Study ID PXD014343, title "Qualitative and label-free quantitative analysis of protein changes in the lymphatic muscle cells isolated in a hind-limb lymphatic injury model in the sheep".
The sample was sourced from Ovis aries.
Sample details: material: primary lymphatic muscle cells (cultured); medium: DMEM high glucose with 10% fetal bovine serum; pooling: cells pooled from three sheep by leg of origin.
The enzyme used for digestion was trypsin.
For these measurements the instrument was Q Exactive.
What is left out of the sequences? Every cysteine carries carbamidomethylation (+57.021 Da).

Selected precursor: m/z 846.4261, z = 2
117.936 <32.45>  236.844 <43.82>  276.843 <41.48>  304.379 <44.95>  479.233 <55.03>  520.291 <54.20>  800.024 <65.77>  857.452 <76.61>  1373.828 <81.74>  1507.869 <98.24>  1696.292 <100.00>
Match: AAQAHENIIHSSGATGK (confidence 60%)
Peak identities:
479.23 b5+
857.45 y9+